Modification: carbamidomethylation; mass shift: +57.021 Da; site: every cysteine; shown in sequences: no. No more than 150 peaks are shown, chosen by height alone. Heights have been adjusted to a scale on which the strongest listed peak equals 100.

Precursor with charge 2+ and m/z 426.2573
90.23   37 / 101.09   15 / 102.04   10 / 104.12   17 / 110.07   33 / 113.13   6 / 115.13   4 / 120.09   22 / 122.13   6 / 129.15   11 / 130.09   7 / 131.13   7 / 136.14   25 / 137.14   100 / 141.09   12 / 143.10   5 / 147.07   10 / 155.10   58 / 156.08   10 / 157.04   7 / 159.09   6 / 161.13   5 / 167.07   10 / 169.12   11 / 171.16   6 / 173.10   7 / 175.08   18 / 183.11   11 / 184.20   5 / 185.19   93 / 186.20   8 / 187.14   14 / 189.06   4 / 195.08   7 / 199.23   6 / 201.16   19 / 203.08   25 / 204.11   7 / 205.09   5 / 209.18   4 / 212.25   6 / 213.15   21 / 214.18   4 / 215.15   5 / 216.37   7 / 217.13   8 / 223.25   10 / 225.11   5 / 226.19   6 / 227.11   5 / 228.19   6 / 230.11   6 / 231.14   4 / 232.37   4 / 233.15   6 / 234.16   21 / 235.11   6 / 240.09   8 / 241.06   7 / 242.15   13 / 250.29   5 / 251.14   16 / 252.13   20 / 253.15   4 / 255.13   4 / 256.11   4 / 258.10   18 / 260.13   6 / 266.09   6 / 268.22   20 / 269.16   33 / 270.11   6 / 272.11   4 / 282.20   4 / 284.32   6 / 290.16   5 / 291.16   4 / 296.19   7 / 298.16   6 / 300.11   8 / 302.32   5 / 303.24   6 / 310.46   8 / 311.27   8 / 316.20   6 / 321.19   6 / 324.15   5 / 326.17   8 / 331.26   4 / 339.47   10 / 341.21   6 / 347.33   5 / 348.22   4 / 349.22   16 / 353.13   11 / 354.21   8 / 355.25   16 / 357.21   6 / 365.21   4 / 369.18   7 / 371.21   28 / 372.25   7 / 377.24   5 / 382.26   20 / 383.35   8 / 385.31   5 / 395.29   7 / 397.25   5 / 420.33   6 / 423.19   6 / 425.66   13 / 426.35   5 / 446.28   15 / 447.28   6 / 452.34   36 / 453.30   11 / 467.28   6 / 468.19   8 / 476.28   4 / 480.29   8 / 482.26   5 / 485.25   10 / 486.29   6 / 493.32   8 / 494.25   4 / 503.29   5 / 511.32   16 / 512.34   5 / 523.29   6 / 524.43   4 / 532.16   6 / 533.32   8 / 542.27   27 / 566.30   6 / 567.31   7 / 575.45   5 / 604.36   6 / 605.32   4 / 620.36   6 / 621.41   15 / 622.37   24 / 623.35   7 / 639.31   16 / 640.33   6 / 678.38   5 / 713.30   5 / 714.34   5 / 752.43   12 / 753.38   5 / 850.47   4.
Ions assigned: 155.10 (y1) | 269.16 (y2) | 382.26 (y3) | 511.32 (y4) | 639.31 (y5) | 752.43 (y6) | 213.15 (b2) | 341.21 (b3) | 137.14 (y1-H2O) | 251.14 (y2-H2O) | 252.13 (y2-NH3) | 365.21 (y3-NH3) | 493.32 (y4-H2O) | 622.37 (y5-NH3) | 324.15 (b3-NH3) | 452.34 (b4-H2O) | 566.30 (b5-NH3) | 185.19 (a2) | 453.30 (b4-H2O iso1) | 512.34 (y4 iso1) | 623.35 (y5-NH3 iso1) | 640.33 (y5 iso1) | 753.38 (y6 iso1)
Candidates, best first:
  VLQELNK[Label:13C(6)15N(2)] | 0.99
Modified residues: a heavy SILAC label on K7
Calculated monoisotopic mass: 850.5004 Da
Intensity explained: 33%
From protein: Zinc finger and BTB domain-containing protein 48 (ZBTB48, P10074)
Species: Homo sapiens
Measured neutral mass: 850.500 Da

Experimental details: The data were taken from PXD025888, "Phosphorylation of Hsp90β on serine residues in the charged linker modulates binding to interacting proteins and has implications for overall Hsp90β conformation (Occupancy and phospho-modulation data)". The sample originates from Homo sapiens. The experiment used Orbitrap Fusion as its mass spectrometer. Fragment tolerance: 0.5 m/z.